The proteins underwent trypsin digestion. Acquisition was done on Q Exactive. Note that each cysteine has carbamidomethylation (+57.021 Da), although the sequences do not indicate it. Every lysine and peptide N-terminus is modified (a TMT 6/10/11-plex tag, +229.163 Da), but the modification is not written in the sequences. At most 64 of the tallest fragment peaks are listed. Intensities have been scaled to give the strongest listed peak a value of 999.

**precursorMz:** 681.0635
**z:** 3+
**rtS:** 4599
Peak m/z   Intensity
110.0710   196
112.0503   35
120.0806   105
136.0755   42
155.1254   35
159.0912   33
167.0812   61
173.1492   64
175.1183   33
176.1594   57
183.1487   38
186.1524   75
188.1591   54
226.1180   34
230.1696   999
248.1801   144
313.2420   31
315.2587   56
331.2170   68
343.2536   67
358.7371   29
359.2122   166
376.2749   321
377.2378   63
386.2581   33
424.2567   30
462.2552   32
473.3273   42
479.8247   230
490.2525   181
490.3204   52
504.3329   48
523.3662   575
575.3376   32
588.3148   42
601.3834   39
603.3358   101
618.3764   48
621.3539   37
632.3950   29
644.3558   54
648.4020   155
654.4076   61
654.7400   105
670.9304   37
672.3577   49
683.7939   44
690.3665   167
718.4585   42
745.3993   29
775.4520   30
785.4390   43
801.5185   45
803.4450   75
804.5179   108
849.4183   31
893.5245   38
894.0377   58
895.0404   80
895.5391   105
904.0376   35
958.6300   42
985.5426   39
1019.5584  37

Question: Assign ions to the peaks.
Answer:
| m/z | ion |
|---|---|
| 376.2749 | y1 +K |
| 479.8247 | y4²⁺ +PQK |
| 359.2122 | b1 +E |
| 490.2525 | b2 +M |
| 603.3358 | b3 +I |
| 690.3665 | b4 +S |
| 803.4450 | b5 +L |
| 670.9304 | y8-H3PO4²⁺ |
| 672.3577 | b4-H2O |
| 785.4390 | b5-H2O |
| 331.2170 | a1 |
| 462.2552 | a2 |
| 575.3376 | a3 |
| 775.4520 | a5 |
| 648.4020 | prec-H3PO4³⁺ |
| 230.1696 | whole tag |

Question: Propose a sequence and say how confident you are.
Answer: EMISLLS(ph)PQKK
Reliability: 98%

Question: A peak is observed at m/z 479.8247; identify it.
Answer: The ion y4²⁺ accounts for m/z 479.8247: the last 4 residues (PQKK), charge 2+.

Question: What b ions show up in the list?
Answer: b1, b2, b3, b4 and b5.

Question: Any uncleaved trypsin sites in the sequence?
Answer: 1 left uncut: after K10.

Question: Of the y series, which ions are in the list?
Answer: y1 and y4.